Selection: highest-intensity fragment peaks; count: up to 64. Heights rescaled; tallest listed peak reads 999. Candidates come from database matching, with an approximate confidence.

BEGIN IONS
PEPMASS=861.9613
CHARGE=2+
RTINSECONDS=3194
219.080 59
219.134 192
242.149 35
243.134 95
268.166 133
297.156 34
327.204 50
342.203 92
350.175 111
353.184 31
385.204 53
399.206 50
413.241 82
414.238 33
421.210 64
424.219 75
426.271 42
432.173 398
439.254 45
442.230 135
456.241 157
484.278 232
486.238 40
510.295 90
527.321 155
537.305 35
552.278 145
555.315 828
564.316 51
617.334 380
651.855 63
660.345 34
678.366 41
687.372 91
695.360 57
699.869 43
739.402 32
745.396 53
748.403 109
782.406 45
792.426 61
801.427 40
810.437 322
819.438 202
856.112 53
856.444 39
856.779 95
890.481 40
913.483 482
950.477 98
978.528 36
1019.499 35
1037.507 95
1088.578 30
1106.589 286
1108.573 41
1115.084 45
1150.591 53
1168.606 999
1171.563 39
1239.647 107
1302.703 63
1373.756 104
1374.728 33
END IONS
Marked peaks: y2 219.134, y3 350.175, y4 421.210, y6 617.334, y7 745.396, y9 913.483, y12 1168.606, y13 1239.647, b2 243.134, b3 342.203, b4 413.241, b5 484.278, b6 555.315, b9 810.437, b11 978.528, b12 1106.589, b14 1302.703, b15 1373.756, y12-H2O 1150.591, b6-H2O 537.305, b9-H2O 792.426, b12-H2O 1088.578, a6 527.321, internal MS 219.080, internal VAA 242.149, internal PVA 268.166, internal PAQ 297.156, internal PGTP 353.184, internal PVAM 399.206, internal PGTPA 424.219, internal PVAMS 486.238, internal PGTPAQ 552.278, internal PAQPVA 564.316
Interpretation: LEVAAAPGTPAQPVAMSL - 0.99
Modifications: none
Molecular formula: C76H127N19O24S
Theoretical neutral mass: 1721.9022 Da
Precursor mass error: +3.4 ppm
Bonds covered: 11 of 17
Protein match: COMM domain-containing protein 4 (COMMD4, Q9H0A8)

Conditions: organism=Homo sapiens. Method used for fragmentation: HCD.